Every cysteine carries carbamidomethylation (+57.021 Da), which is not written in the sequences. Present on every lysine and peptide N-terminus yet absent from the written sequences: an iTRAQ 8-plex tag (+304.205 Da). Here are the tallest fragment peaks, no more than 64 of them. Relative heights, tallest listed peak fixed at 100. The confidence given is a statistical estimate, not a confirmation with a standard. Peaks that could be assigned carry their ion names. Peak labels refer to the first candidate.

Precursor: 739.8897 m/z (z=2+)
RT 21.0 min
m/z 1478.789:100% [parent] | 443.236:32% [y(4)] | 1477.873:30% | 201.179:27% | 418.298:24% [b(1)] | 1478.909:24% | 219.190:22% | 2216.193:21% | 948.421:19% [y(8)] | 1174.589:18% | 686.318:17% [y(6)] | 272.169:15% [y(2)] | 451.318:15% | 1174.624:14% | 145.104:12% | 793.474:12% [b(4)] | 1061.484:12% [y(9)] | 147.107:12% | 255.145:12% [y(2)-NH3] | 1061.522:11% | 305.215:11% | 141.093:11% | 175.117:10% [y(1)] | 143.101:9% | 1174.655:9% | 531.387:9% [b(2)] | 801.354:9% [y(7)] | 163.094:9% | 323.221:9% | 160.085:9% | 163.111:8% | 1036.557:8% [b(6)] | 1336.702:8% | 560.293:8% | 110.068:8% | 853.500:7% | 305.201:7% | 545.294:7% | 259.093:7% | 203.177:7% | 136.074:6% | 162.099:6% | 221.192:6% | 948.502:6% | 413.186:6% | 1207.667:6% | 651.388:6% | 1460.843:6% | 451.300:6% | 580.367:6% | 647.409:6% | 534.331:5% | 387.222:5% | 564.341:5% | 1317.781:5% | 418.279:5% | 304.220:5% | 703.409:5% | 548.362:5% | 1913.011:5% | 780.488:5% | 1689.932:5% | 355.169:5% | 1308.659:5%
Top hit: ILFDQDGNPR
Conf.: very strong, 99%
Formula: C58[13C]7H103N18[15N]O20
Calculated monoisotopic mass: 1477.7832 Da
Error: -12.4 ppm
Backbone bonds with an ion: 7 of 9
Measured neutral mass: 1477.765 Da
Order not shown by the fragments: Q5-D6, G7-N8

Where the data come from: The sample analysed here came from Arachis hypogaea. Experimental condition: run type: fraction series; material: shell; extract: high-pH reversed-phase peptide fraction; itraq channels: mixed treatment conditions. Digestion: trypsin. Data were collected on TripleTOF 5600.